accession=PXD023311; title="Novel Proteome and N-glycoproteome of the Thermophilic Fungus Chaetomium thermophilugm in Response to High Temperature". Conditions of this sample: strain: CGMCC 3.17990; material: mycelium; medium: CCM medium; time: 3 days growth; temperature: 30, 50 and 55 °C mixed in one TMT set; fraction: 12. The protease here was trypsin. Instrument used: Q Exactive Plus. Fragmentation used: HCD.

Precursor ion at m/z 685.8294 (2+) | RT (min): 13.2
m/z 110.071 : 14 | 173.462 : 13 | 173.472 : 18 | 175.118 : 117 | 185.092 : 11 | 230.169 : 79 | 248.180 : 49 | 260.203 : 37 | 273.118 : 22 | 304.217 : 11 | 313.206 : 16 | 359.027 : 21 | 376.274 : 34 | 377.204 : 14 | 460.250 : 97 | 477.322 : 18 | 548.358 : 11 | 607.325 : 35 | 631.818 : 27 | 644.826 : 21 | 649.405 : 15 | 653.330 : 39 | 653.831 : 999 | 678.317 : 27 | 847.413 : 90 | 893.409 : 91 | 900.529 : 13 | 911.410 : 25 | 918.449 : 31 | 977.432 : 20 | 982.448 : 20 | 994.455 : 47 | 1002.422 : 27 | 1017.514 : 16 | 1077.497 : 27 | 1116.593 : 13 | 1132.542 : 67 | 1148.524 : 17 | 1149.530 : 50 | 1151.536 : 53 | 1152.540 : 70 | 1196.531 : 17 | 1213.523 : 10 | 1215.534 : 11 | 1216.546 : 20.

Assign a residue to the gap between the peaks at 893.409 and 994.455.
Observed 101.046, residue mass 101.048, matched to threonine (T).

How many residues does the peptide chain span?
10 residues in total.

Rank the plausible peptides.
* [TMT6plex]-M[Oxidation]TGFNDAVDR | 99%

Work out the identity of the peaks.
y1 175.12, y4 460.25, y8 893.41, y9 994.46, b1 377.20, b6 911.41, b7 982.45, b9 1196.53, y2-NH3 273.12, y9-NH3 977.43, b6-CH4SO 847.41, b7-CH4SO 918.45, b8-CH4SO 1017.51, b9-CH4SO 1132.54, prec-CH4SO 2+ 653.83, cleaved tag 230.17

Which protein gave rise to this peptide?
Replication protein A subunit (CTHT_0051760, G0SDH1, Chaetomium thermophilum), residues 235 to 244.